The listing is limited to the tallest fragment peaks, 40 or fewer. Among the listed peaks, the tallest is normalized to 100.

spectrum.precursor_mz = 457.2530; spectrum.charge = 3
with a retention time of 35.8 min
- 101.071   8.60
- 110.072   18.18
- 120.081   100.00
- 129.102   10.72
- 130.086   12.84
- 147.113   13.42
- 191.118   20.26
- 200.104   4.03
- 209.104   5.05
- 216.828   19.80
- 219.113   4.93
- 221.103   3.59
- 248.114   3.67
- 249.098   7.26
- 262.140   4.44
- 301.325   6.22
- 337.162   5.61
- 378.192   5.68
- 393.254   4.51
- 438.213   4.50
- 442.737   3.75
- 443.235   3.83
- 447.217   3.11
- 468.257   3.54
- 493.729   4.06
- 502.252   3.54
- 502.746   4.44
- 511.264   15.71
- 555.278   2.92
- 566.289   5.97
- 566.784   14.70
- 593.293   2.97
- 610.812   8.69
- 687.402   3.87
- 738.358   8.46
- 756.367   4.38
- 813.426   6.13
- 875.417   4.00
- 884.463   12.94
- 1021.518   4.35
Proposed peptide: DRPVSQPSLVGSK
Estimated probability: 90%
Mods: none | Formula: C58H100N18O20 | Precursor mass error: +0.8 ppm | Cleavages seen: 4 of 12 | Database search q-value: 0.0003 | Protein: Serine/threonine-protein kinase WNK1 (Wnk1, P83741) | Organism: Mus musculus | Neutral mass: 1368.737 Da | Stretches of unproven order: D1-V4, P7-S12
Matched peaks: {"101.071": "Q immonium", "129.102": "y_1-H2O", "130.086": "y_1-NH3", "147.113": "y_1", "442.737": "y_9-H2O^2+", "443.235": "y_9-NH3^2+", "468.257": "b_4", "555.278": "b_5", "687.402": "y_7"}

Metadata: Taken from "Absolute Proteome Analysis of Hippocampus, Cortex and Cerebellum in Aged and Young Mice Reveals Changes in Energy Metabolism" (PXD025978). The sample analysed here came from Mus musculus. Sample conditions: strain: C57BL/10J; extract: SDS lysate, MED FASP LysC and trypsin digest. Enzyme: trypsin. The mass spectrometer used was Q Exactive HF, with HCD as the fragmentation method.